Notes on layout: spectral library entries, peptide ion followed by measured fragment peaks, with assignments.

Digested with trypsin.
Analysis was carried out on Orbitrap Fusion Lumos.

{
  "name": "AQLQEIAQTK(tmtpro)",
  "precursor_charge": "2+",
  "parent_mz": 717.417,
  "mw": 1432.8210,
  "mass": [183.08, 200.10, 225.12, 226.82, 226.83, 230.11, 230.17, 240.10, 241.08, 242.15, 258.11, 305.21, 313.19, 329.14, 330.21, 353.18, 354.16, 370.21, 371.19, 388.29, 397.21, 424.22, 425.20, 441.24, 442.23, 451.32, 482.22, 484.28, 499.25, 519.29, 534.36, 548.37, 552.32, 552.37, 553.26, 555.31, 570.29, 605.39, 652.37, 662.42, 663.40, 680.43, 683.37, 699.34, 733.45, 734.44, 751.46, 773.39, 847.45, 864.55, 923.49, 975.58, 986.51, 993.59, 995.02, 997.03, 998.03, 1104.62, 1121.66, 1234.74, 1384.65, 1388.65, 1390.66, 1391.65],
  "y": [10, 51, 5, 14, 8, 4, 5, 4, 4, 21, 15, 8, 19, 6, 5, 11, 13, 5, 34, 5, 5, 10, 7, 9, 9, 43, 5, 3, 3, 3, 4, 8, 4, 59, 9, 4, 19, 16, 5, 8, 17, 43, 4, 3, 5, 6, 100, 16, 4, 33, 4, 7, 7, 21, 19, 6, 14, 4, 7, 4, 6, 4, 5, 7],
  "label": ["b2-NH3", "b2", "", "", "", "int. QT", "", "int. QE-H2O", "", "int. QL", "int. QE", "tag ion", "b3", "", "", "int. LQE-H2O", "", "int. QLQ", "int. LQE", "", "", "b4-NH3", "", "b4", "int. QEIA", "y1", "", "int. LQEI", "int. QLQE", "", "y2-H2O", "", "y7-H2O(2+)", "y2", "b5-NH3", "", "b5", "", "", "y3-H2O", "y3-NH3", "y3", "b6", "", "y4-H2O", "y4-NH3", "y4", "", "", "y5", "", "y6-H2O", "", "y6", "", "", "", "y7-NH3", "y7", "y8", "", "", "", ""]
}
Certainty: firm

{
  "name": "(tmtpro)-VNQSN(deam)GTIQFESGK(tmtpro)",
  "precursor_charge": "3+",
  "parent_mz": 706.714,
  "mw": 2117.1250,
  "mass": [120.08, 226.81, 226.83, 230.17, 231.11, 242.15, 248.14, 249.12, 256.09, 276.13, 277.12, 305.21, 323.70, 341.18, 343.12, 358.21, 367.21, 376.29, 387.16, 388.15, 388.29, 404.28, 451.32, 477.24, 480.76, 485.75, 486.24, 491.27, 494.75, 503.76, 508.34, 518.33, 528.29, 537.30, 551.29, 595.37, 618.39, 646.38, 665.89, 666.89, 698.37, 715.41, 724.42, 733.42, 835.46, 848.44, 853.47, 871.48, 877.47, 888.44, 905.46, 962.48, 978.52, 981.53, 982.52, 988.50, 999.54, 1006.51, 1075.57, 1091.60, 1101.59, 1119.59, 1247.65, 1251.67],
  "y": [14, 9, 11, 8, 9, 9, 7, 7, 11, 7, 8, 11, 6, 6, 6, 4, 4, 7, 4, 5, 5, 40, 24, 5, 5, 8, 9, 11, 12, 6, 63, 26, 7, 15, 7, 100, 7, 39, 3, 7, 4, 6, 52, 38, 3, 18, 3, 42, 3, 3, 18, 11, 7, 5, 10, 33, 14, 42, 3, 5, 6, 16, 8, 3],
  "label": ["immonium F", "", "", "", "", "int. IQ", "int. QF-CO", "int. FE-CO", "", "int. QF", "int. FE", "tag ion", "", "", "", "", "", "a1", "", "", "", "b1", "y1", "", "", "", "", "y6-H2O(2+)", "", "", "y2", "b2", "", "", "", "y3", "a3", "b3", "", "", "", "b4-H2O", "y4", "b4", "", "b5", "y5-H2O", "y5", "a6", "b6-NH3", "b6", "", "a7", "y6-H2O", "y6-NH3", "b7-H2O", "y6", "b7", "", "a8", "b8-H2O", "b8", "b9", ""]
}
Certainty: firm